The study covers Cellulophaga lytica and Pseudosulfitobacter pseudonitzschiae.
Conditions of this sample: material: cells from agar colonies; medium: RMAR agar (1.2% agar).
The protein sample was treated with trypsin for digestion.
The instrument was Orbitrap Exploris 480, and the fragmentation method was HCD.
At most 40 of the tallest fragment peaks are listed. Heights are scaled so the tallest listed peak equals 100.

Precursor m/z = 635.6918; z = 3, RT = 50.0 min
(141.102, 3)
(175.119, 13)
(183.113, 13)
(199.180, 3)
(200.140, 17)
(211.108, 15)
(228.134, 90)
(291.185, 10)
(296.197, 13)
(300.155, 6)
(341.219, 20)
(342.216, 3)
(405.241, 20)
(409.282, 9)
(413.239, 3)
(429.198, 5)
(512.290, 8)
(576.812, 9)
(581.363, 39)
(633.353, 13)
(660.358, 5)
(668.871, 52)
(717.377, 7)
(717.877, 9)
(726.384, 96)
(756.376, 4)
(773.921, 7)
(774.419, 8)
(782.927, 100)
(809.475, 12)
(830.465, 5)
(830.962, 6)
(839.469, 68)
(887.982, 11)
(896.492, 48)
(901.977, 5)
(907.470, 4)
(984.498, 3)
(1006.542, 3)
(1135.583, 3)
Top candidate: INILDALEVDLDHLRR - high
Calculated monoisotopic mass: 1904.0480 Da
Precursor mass error: +2.9 ppm
Source protein: ATPase AAA-2 domain protein (Celly_2413, F0RHG4)
Position in protein: 46-61
Precursor neutral mass: 1904.054 Da
Peptide ends: one end was not made by the enzyme
Ions assigned:
y1: 175.119
a2: 200.140
b2-NH3: 211.108
b2: 228.134
y4^2+: 291.185
int. LDA: 300.155
b3: 341.219
y6^2+: 405.241
int. ILDA: 413.239
int. DALE: 429.198
y8^2+: 512.290
y9^2+: 576.812
y4: 581.363
y10^2+: 633.353
y11-NH3^2+: 660.358
y11^2+: 668.871
y12-H2O^2+: 717.377
y12-NH3^2+: 717.877
y12^2+: 726.384
y13-H2O^2+: 773.921
y13-NH3^2+: 774.419
y13^2+: 782.927
y6: 809.475
y14-H2O^2+: 830.465
y14-NH3^2+: 830.962
y14^2+: 839.469
y15-NH3^2+: 887.982
y15^2+: 896.492
y7-NH3: 907.470
y8-NH3: 1006.542
y9-NH3: 1135.583